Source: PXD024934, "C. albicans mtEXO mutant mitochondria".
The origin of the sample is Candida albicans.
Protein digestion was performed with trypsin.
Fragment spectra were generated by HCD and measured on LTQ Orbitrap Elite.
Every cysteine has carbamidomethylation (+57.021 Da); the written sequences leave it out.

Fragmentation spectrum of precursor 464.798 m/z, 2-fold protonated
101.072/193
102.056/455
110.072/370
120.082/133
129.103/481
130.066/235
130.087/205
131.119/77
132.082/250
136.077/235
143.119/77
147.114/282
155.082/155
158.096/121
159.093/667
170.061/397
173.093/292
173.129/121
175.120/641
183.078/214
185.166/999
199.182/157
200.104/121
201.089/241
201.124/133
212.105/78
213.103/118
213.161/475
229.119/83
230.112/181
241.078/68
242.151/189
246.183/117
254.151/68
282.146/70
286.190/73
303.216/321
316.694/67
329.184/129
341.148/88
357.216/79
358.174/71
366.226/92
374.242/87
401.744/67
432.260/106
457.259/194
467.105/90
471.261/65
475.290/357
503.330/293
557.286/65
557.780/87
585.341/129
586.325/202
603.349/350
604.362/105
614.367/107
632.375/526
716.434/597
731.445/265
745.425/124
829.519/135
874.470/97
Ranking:
- VLIQTQVK | secure
Mods: none; Share of listed intensity explained: 36%; Bonds covered: 7 of 7; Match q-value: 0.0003; Protein match: Mitochondrial thiamine pyrophosphate carrier 1 (ANT1, Q5AAQ7); Species: Candida albicans
Fragment annotation: {"185.166": "a2", "716.434": "y6", "129.103": "y1-H2O", "213.161": "b2", "475.290": "y4", "603.349": "y5", "147.114": "y1", "130.087": "y1-NH3", "586.325": "y5-NH3", "101.072": "Q immonium", "829.519": "y7", "329.184": "TQV internal", "585.341": "y5-H2O", "246.183": "y2", "374.242": "y3", "357.216": "y3-NH3", "358.174": "QTQ internal", "471.261": "IQTQ internal"}